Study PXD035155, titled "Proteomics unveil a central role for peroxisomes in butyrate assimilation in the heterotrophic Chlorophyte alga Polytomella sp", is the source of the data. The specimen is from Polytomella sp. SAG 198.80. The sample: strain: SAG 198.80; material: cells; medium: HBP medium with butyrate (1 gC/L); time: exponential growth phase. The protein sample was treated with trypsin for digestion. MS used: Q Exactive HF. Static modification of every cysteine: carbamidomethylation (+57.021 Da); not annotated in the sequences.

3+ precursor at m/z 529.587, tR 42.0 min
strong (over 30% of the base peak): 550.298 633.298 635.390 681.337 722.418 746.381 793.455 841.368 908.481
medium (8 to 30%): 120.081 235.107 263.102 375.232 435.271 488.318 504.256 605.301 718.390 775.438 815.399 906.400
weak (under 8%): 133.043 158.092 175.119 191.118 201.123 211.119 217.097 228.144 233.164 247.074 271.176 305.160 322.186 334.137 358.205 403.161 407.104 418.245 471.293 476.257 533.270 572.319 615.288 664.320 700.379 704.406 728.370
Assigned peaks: 175.119 [y1], 322.186 [y2], 435.271 [y3], 550.298 [y4], 681.337 [y5], 841.368 [y6], 228.144 [b2], 504.256 [b4], 633.298 [b5], 746.381 [b6], 158.092 [y1-17], 305.160 [y2-17], 418.245 [y3-17], 533.270 [y4-17], 211.119 [b2-17], 615.288 [b5-18], 728.370 [b6-18], 476.257 [a4], 605.301 [a5], 718.390 [a6], 247.074 [internal-MD], 403.161 [internal-ELC], 407.104 [internal-CMD], 120.081 [Imm-F], 133.043 [Imm-C(cam)]
What it could be:
1. ARFEELCMDLFR (prob. 0.99)
Modifications: only the fixed ones
Formula: C69H107N19O20S2
Monoisotopic mass: 1585.7381 Da
Intensity explained: 52%
Neutral mass: 1585.739 Da
Residues whose order the peaks leave open: A1-R2, F3-E4
Likely also present: FDASFLSLR, 2+, precursor 528.28. Ions: 263.102 [b2], 334.137 [b3], 375.232 [y3], 488.318 [y4], 635.390 [y5], 722.418 [y6], 793.455 [y7], 908.481 [y8]